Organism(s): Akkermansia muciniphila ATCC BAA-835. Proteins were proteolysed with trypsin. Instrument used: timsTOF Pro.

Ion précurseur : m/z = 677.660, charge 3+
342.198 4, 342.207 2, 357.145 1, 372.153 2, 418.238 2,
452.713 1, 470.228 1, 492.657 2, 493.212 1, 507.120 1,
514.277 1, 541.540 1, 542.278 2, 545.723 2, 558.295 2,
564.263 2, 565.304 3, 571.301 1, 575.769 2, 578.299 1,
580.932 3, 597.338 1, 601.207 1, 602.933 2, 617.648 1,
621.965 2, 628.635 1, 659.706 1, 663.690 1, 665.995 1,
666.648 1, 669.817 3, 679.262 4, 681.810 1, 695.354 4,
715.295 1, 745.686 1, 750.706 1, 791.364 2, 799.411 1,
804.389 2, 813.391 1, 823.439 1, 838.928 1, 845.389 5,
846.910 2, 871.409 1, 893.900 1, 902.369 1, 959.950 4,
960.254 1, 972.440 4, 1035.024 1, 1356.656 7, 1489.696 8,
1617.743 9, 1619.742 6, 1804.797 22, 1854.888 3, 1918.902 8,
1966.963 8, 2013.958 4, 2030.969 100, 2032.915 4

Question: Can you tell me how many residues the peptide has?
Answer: 16 residues long.

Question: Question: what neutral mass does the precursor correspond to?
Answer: By the relation M = (m/z − 1.00728) × 3, M is 2029.958 Da.

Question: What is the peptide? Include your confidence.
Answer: LLDAEKEM(+15.99)LYDEFKDR, probability 0.99

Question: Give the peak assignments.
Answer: b3 at 342.198, y3 at 418.238, b5 at 542.278, y4 at 565.304, y6-H2O at 791.364, b7 at 799.411, y13-CH4SO(2+) at 813.391, y13(2+) at 845.389, b14(2+) at 871.409, y14-H2O(2+) at 893.900, y7 at 972.440, y11 at 1489.696, y14 at 1804.797, precursor at 2030.969

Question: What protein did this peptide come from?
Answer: Transcription termination/antitermination protein NusA (nusA, B2UQQ4), residues 123 to 138.

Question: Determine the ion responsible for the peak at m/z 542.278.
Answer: The signal at m/z 542.278 is annotated b5: the first 5 residues (LLDAE), charge 1+.